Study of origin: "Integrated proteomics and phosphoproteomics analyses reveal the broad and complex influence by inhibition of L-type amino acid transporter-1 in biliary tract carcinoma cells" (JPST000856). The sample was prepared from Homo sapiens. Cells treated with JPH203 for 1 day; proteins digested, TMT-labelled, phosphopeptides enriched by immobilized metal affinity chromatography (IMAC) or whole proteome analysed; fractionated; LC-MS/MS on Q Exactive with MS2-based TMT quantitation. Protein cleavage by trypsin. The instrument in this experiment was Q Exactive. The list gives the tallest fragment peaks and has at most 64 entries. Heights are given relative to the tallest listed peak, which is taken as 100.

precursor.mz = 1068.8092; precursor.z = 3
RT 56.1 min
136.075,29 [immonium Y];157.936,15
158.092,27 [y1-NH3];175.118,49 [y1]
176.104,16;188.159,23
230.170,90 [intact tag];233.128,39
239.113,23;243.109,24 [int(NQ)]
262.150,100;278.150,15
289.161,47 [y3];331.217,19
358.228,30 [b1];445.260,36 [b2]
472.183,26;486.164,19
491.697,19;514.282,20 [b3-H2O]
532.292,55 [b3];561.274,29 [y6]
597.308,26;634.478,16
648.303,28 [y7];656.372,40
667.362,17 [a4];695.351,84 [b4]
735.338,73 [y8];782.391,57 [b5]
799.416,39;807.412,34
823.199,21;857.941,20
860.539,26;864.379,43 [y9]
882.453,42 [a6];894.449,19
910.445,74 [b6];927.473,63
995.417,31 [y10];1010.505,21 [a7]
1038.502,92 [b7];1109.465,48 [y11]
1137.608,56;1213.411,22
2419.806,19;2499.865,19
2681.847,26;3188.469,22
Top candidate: (+229.16)-QSSYSQQPYNNQGQQQNMESSGSQGGR 99%
Modified residues: a TMT 6/10/11-plex tag on the N-terminus; Precursor error: -2.1 ppm; Matched intensity: 57%; Cleavages seen: 15 of 26; Source protein: TATA-binding protein-associated factor 2N (TAF15, Q92804); Taxon: Homo sapiens; Residues the ladder does not order: P8-Q16, G22-Q24